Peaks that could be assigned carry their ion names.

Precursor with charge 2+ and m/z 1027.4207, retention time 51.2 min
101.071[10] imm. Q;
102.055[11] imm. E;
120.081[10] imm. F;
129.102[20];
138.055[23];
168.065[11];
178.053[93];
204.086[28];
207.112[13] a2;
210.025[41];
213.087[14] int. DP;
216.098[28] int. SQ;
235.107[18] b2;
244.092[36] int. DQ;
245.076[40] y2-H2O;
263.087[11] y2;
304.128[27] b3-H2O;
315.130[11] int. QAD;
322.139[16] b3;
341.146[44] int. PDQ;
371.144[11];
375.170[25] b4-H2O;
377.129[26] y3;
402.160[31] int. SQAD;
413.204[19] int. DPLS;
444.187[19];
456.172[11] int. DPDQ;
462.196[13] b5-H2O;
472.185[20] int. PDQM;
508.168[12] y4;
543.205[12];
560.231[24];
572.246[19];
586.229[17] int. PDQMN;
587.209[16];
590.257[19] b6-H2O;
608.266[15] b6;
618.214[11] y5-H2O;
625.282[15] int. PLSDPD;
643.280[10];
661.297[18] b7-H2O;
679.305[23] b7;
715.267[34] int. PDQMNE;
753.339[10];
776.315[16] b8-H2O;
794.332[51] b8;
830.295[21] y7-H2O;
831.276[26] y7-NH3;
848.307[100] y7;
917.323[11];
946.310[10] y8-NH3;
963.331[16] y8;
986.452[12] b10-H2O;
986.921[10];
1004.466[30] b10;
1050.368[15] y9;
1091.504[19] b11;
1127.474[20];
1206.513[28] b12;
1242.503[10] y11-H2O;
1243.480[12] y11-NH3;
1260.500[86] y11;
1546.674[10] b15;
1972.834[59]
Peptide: SFSASQADPLSDPDQMNED (confidence 99%)
Modifications: none; Molecular formula: C83H124N22O37S; Theoretical neutral mass: 2052.8218 Da; Share of listed intensity explained: 71%; Bonds covered: 11 of 18; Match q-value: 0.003; From protein: Pro-glucagon (GCG, P01275); Neutral mass: 2052.827 Da; Order not shown by the fragments: S1-F2, A4-Q6, P9-L10, P13-Q15, E18-D19

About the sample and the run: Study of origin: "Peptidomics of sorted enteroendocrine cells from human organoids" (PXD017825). Sample source (organism): Homo sapiens. Conditions of this sample: strain: hGLU-Venus ileal organoid line; material: FACS-sorted cells from ileal organoids; genotype: Venus knock-in at proglucagon locus; extract: peptide extract (acetonitrile precipitation, SPE, reduced and alkylated). Enzyme field: none; sample not digested. Measurements were performed with Q Exactive as the instrument.